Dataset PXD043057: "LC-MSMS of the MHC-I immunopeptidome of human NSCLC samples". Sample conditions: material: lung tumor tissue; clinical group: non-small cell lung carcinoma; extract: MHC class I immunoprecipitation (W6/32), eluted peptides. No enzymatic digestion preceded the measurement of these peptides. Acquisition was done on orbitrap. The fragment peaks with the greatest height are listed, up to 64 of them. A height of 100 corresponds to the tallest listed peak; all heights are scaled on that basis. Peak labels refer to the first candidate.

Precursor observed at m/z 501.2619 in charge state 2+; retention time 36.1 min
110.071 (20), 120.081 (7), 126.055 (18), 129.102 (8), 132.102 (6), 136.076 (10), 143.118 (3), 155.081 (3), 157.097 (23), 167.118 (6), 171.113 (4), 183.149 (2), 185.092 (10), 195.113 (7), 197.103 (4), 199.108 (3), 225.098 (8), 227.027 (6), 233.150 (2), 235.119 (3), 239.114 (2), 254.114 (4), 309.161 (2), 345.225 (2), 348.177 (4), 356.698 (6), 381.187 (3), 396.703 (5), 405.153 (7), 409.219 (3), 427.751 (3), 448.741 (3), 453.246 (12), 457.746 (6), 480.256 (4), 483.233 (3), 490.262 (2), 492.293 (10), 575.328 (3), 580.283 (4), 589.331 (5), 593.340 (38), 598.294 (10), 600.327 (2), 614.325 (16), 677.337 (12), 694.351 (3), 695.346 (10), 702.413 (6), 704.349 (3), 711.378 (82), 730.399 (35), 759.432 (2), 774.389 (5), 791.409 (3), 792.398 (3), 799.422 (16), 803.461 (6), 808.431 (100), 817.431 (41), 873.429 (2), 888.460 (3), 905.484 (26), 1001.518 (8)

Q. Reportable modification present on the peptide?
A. None.

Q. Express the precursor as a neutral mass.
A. Using (m/z − 1.00728) × 2, the mass is 1000.509 Da.

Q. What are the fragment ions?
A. y1 at 132.102; y3 at 345.225; y4 at 492.293; y5 at 593.340; y6 at 730.399; y7 at 817.431; y7++ at 409.219; y8++ at 457.746; b2 at 185.092; y2-H2O at 171.113; y5-H2O at 575.328; y6-H2O++ at 356.698; y7-H2O at 799.422; y8-H2O++ at 448.741; b3-H2O at 254.114; a2 at 157.097; parent at 1001.518; H immonium at 110.071; F immonium at 120.081

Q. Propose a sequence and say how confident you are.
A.
#1 SPSHTFRGL (99%)

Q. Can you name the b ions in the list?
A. b2.

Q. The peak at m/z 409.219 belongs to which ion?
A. The annotation at m/z 409.219 is y7++, which stands for the last 7 residues (SHTFRGL), charge 2+.